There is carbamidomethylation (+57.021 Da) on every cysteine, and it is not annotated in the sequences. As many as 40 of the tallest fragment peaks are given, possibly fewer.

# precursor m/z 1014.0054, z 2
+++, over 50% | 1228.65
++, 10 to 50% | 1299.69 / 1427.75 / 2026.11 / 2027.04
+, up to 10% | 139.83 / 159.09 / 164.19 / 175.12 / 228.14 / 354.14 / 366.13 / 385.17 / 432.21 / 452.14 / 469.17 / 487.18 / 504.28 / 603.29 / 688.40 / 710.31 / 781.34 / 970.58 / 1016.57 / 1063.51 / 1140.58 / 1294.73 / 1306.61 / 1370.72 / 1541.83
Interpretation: ENQDLGAAPDSGALLASLER (confidence 90%)
PTMs: none | Theoretical neutral mass: 2025.9967 Da | Precursor mass error: -0.2 ppm | Precursor neutral mass: 2025.996 Da
Ion assignments: 1228.65: y12 | 1299.69: y13 | 1427.75: y15 | 469.17: b4-H2O | 487.18: b4 | 1016.57: y10 | 175.12: y1 | 1370.72: y14 | 354.14: b3-H2O | 688.40: y6 | 710.31: b7-H2O | 504.28: y4

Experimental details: The sample was sourced from Pseudomonas aeruginosa BWHPSA046. Recorded for this sample: strain: PAO1; material: total cell lysate; extract: streptavidin enrichment of desthiobiotin-clicked proteins. Digestion: trypsin. Instrument used: Q Exactive Plus. These are deconvoluted peaks, so an ion of higher charge, the precursor included, can appear at its 1+ m/z.